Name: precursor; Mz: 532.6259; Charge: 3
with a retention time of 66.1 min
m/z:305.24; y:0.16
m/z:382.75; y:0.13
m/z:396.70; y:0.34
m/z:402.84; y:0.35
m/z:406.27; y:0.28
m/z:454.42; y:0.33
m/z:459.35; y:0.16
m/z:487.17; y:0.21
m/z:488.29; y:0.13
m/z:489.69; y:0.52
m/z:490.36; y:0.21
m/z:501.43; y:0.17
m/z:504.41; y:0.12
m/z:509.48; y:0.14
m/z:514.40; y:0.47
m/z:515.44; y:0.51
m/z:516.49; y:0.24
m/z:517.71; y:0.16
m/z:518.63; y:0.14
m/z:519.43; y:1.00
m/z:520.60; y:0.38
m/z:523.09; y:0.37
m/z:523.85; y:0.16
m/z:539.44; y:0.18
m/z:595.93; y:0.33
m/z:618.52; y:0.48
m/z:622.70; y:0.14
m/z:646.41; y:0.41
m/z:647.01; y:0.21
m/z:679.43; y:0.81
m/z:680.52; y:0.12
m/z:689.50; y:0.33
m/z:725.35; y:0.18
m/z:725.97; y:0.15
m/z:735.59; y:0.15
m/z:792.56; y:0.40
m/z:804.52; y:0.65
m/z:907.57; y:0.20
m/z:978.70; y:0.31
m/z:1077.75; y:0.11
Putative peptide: HLLEEGIDAVITGTK
Confidence in the match: near certain
Could also be: none in contention
Mods: none; Monoisotopic mass: 1594.8566 Da; Error: -0.5 ppm; Matched intensity: 69%; Bond coverage: 8 of 14; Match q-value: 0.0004; Source protein: Ig-like domain (Group 3) (SAMN02745229_03264, A0A1M6C3D4); Position in protein: 751-765; Taxon: Butyrivibrio fibrisolvens; Residues whose order the peaks leave open: H1-G6, G13-T14
Peak labels: 305.24 = y3, 406.27 = y4, 519.43 = y5, 618.52 = y6, 689.50 = y7, 804.52 = y8, 402.84 = y8++, 459.35 = y9++, 679.43 = b6, 792.56 = b7, 396.70 = b7++, 907.57 = b8, 454.42 = b8++, 978.70 = b9, 489.69 = b9++, 1077.75 = b10, 539.44 = b10++, 595.93 = b11++, 646.41 = b12++, 725.35 = b14++, 501.43 = y5-H2O, 520.60 = y5 isotope, 680.52 = b6 isotope

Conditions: Cleaved with trypsin. The fragmentation method was CID. MS2 resolution: low (0.5 m/z tolerance).